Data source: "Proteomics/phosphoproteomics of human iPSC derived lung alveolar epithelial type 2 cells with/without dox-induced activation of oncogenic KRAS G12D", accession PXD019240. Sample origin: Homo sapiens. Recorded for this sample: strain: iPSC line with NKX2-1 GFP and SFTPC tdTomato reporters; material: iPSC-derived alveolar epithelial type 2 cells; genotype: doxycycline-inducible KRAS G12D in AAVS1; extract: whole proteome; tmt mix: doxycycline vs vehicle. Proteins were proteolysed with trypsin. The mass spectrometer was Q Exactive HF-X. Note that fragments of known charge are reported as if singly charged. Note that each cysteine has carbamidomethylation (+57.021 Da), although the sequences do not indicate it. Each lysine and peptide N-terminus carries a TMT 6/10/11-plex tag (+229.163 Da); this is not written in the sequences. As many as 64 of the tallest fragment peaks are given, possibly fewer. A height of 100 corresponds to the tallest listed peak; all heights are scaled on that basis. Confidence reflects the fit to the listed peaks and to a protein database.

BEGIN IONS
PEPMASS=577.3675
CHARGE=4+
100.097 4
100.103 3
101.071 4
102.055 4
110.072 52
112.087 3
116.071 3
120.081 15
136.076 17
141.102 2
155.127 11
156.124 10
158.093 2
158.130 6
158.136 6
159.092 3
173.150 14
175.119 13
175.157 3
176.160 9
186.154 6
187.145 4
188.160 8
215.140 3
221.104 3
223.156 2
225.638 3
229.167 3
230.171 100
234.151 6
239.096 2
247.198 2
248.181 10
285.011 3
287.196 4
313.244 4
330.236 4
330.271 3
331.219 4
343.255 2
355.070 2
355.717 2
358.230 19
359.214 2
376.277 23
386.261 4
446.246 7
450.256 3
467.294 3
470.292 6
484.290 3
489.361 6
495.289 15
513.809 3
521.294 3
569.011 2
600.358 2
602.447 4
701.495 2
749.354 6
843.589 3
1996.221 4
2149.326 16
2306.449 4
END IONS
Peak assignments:
376.277	y_1 +K
489.361	y_2 +I
602.447	y_3 +L
843.589	y_5 +LQ
331.219	b_1 +T
446.246	b_2 +D
749.354	b_5 +TSD
569.011	b_9^3
2306.449	prec
101.071	Imm-Q
230.171	cleaved tag
Proposed peptides: {"TDTSDKKLQLIK": 0.90}
Modified residues: only the fixed ones
Molecular formula: C92[13C]16H188N20[15N]4O29
Explained intensity: 32%
Bond coverage: 7 of 11
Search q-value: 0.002
Protein: 14-3-3 protein theta (YWHAQ, P27348)
Position in protein: 69-80
Neutral mass: 2305.441 Da